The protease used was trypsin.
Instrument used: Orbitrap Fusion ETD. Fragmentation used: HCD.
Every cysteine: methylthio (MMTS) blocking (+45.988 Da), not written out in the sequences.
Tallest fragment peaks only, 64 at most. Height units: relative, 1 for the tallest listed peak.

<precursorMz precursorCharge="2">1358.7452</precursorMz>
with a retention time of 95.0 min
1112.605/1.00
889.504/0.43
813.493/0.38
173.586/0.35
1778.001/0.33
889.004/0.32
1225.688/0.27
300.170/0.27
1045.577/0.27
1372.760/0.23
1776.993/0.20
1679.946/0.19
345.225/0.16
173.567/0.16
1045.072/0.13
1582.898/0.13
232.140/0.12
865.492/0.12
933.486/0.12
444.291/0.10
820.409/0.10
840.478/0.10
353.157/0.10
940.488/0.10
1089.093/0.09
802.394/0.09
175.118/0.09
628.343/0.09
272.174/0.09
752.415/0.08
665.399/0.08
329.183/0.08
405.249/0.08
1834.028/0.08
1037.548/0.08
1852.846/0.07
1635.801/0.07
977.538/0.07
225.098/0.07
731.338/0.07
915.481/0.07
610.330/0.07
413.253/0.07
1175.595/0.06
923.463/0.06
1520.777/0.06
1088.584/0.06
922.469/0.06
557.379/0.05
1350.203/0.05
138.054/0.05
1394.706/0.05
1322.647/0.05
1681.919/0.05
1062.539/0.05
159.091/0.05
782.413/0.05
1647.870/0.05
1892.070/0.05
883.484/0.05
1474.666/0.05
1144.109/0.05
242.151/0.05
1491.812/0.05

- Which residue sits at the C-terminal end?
  R, that is, arginine.

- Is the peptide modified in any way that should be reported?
  No.

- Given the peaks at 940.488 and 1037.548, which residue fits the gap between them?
  The match is proline (P): gap 97.060, residue mass 97.053.

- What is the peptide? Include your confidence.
  LWLQSPTGGPPPIFLPSDGQALVLGR
How sure: firm, 99%

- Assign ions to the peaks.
  159.091 -> Imm-W; 175.118 -> y1; 232.140 -> y2; 242.151 -> internal-LQ; 272.174 -> a2; 300.170 -> b2; 329.183 -> internal-LQS; 345.225 -> y3; 405.249 -> internal-PPPI; 413.253 -> b3; 444.291 -> y4; 557.379 -> y5; 610.330 -> b5-H2O; 628.343 -> b5; 665.399 -> internal-PPPIFL; 813.493 -> y8; 840.478 -> y16++; 889.004 -> y17++; 889.504 -> y17++ M+1; 922.469 -> b9-H2O; 923.463 -> b9-NH3; 940.488 -> b9; 1037.548 -> b10; 1045.072 -> y21++; 1045.577 -> y21++ M+1; 1088.584 -> y22++; 1089.093 -> y22++ M+1; 1112.605 -> y11; 1144.109 -> y23-NH3++; 1225.688 -> y12; 1372.760 -> y13; 1491.812 -> b14; 1582.898 -> y15; 1679.946 -> y16; 1776.993 -> y17; 1778.001 -> y17 M+1; 1834.028 -> y18

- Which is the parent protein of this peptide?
  Bifunctional polynucleotide phosphatase/kinase (Pnkp, Q9JLV6), residues 10 to 35.

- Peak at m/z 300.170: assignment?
  Identity of m/z 300.170: b2 - the first 2 residues (LW), charge 1+.

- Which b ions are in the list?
  b2, b3, b5, b9, b10 and b14.

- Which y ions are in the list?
  y1, y2, y3, y4, y5, y8, y11, y12, y13, y15, y16, y17, y18, y21 and y22.